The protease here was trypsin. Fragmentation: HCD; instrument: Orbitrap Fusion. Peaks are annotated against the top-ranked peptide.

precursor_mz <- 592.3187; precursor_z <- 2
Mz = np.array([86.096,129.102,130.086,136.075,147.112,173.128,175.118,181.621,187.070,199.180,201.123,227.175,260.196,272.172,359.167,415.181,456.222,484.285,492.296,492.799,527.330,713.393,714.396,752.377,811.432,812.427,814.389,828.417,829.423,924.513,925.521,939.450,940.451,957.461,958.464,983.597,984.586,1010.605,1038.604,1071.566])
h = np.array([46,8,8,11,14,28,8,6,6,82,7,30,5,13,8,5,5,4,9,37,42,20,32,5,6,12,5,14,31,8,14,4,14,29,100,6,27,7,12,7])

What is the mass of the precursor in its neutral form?
Neutral mass: 1182.623 Da; formula: (m/z − 1.00728) × 2.

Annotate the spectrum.
- 86.10: imm L/I
- 175.12: y1
- 199.18: a2
- 227.18: b2
- 415.18: internal IEDG
- 527.33: y5
- 713.39: y7
- 828.42: y8
- 939.45: y9-H2O
- 957.46: y9

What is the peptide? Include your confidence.
LIEDGEPLAAR
Estimated probability: 99%

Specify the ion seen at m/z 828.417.
m/z: 828.417 | Ion: y8 | Description: the last 8 residues (DGEPLAAR), charge 1+

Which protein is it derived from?
Protein VASCULAR ASSOCIATED DEATH 1, chloroplastic (VAD1, F4HVW5), residues 453 to 463 (not unique: other genes encoding it, 3).

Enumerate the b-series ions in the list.
b2.

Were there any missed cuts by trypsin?
Missed cleavages: none.